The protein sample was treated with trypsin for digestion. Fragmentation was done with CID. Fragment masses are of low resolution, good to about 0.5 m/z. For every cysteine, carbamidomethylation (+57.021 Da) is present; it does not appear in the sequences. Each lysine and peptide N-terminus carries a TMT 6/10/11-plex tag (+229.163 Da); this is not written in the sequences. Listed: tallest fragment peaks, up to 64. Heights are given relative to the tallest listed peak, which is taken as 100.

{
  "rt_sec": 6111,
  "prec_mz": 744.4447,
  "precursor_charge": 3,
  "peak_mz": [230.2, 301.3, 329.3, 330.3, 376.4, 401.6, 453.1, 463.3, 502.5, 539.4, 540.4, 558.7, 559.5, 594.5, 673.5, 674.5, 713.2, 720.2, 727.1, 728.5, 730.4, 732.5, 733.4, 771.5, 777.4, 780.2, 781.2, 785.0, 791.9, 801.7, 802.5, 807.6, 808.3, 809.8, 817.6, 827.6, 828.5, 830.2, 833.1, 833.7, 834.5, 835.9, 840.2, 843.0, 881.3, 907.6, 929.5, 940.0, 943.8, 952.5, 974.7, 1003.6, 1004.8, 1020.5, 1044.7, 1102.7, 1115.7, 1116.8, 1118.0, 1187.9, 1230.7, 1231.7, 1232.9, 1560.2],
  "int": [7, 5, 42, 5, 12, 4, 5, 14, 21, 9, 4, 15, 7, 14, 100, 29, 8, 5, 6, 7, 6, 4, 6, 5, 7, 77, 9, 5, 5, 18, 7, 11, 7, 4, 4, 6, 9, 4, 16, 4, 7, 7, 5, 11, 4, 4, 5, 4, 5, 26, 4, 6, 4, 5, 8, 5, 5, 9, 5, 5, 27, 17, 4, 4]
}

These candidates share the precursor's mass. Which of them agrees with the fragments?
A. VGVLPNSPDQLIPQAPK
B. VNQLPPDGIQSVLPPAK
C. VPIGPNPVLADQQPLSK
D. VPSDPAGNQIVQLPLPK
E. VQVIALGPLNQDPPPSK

Final answer: C, VPIGPNPVLADQQPLSK. In terms of matched b and y ions, the counts are 6 for A, 4 for B, 17 for C, 4 for D and 4 for E.

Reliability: firm, 99%
Assignments:
mz,ion
301.3,a1
329.3,b1
376.4,y1
463.3,y2
502.5,b8 2+
539.4,b3
540.4,b3 isotope
558.7,y8 2+ or b9 2+
594.5,b10 2+
673.5,y4
674.5,y4 isotope
713.2,y11 2+
780.2,b13 2+
801.7,y5
802.5,y5 isotope
807.6,b6
828.5,b14 2+
929.5,y6
952.5,y16 2+
1003.6,b8
1004.8,b8 isotope
1044.7,y7
1115.7,y8
1116.8,b9
1187.9,b10